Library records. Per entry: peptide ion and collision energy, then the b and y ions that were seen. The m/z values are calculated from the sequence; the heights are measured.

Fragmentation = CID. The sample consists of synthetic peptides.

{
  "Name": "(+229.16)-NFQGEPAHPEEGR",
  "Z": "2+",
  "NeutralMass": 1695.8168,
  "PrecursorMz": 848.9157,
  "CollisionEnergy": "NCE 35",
  "mz": [344.2131, 361.1830, 490.2256, 491.2816, 539.7493, 555.7802, 587.2784, 619.3401, 668.8278, 676.3616, 677.3127, 724.3373, 733.3491, 761.8598, 795.3744, 805.4042, 892.4272, 902.4570, 973.4941, 1021.4697, 1078.4912, 1110.5530, 1206.5498, 1207.6057, 1336.6483, 1353.6182, 1465.6909, 1522.7124],
  "intensity": [10, 13, 2, 16, 2, 4, 60, 19, 6, 11, 2, 19, 10, 5, 4, 97, 100, 5, 22, 7, 20, 52, 8, 5, 9, 10, 9, 8],
  "label": ["b1", "y3", "y4", "b2", "y10++", "b8++", "y5", "b3", "b10++", "b4", "y12++", "y6", "b11++", "b12++", "y7", "b5", "y8", "b6", "b7", "y9", "y10", "b8", "y11", "b9", "b10", "y12", "b11", "b12"]
}

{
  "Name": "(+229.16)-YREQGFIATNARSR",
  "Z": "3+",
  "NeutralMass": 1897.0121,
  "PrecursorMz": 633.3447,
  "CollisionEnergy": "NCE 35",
  "mz": [262.1510, 339.6923, 352.6935, 388.2121, 393.2336, 418.2521, 489.2892, 505.7665, 546.7991, 549.3347, 562.3085, 597.8271, 603.3322, 610.8284, 648.3509, 675.3497, 678.3773, 704.3798, 705.3724, 740.8909, 753.4002, 775.4169, 806.4358, 818.9415, 862.4575, 863.4573, 1010.5257, 1035.5695, 1092.5908],
  "intensity": [9, 9, 9, 9, 18, 9, 9, 64, 64, 18, 55, 55, 45, 100, 18, 36, 9, 18, 55, 27, 18, 36, 9, 45, 100, 91, 9, 18, 27],
  "label": ["y2", "b3++", "y6++", "y7++", "b1", "y3", "y4", "b6++", "y10++", "b2", "b7++", "b8++", "y5", "y11++", "b9++", "y12++", "b3", "y6", "b10++", "b11++", "y13++", "y7", "b4", "b12++", "b13++", "b5", "b6", "y9", "y10"]
}

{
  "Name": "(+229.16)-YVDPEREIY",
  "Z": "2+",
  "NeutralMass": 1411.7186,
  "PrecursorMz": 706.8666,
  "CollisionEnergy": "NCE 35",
  "mz": [393.2336, 492.3019, 495.2663, 559.7876, 580.3090, 607.3289, 616.3297, 806.4043, 833.4243, 921.4312, 1020.4996],
  "intensity": [3, 3, 2, 6, 5, 100, 9, 98, 4, 1, 2],
  "label": ["b1", "b2", "b6++", "b7++", "y4", "b3", "b8++", "y6", "b5", "y7", "y8"]
}

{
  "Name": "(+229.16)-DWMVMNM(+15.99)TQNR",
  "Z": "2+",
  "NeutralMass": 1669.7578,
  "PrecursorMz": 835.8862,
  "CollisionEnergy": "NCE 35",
  "mz": [345.1971, 662.3170, 761.3854, 1326.5752],
  "intensity": [100, 100, 100, 50],
  "label": ["b1", "b3", "b4", "y10"]
}

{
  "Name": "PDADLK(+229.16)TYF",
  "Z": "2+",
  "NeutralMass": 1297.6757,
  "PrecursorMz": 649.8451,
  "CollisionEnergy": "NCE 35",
  "mz": [213.0870, 284.1241, 329.1496, 394.2312, 399.1510, 430.1973, 435.2502, 485.7740, 508.2867, 512.2351, 567.3057, 601.3187, 787.4551, 869.4930, 900.5392, 970.5406, 1015.5662, 1086.6033, 1201.6302],
  "intensity": [4, 5, 4, 1, 16, 3, 33, 23, 1, 5, 100, 7, 14, 15, 7, 4, 4, 4, 1],
  "label": ["b2", "b3", "y2", "y4++", "b4", "y3", "b6++", "b7++", "y6++", "b5", "b8++", "y8++", "y4", "b6", "y5", "b7", "y6", "y7", "y8"]
}

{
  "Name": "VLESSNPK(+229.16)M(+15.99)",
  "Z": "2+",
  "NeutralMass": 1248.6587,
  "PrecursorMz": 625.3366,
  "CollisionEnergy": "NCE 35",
  "mz": [213.1598, 342.2024, 367.7071, 411.2231, 429.2344, 454.7391, 516.2664, 519.2604, 523.3112, 542.8137, 575.8024, 620.3639, 630.3093, 727.3621, 734.4068, 821.4388, 908.4709, 1037.5134, 1084.6200],
  "intensity": [18, 18, 9, 11, 14, 18, 28, 100, 16, 86, 23, 37, 9, 4, 81, 39, 65, 21, 12],
  "label": ["b2", "b3", "y4++", "y5++", "b4", "y6++", "b5", "y7++", "y2", "b8++", "y8++", "y3", "b6", "b7", "y4", "y5", "y6", "y7", "b8"]
}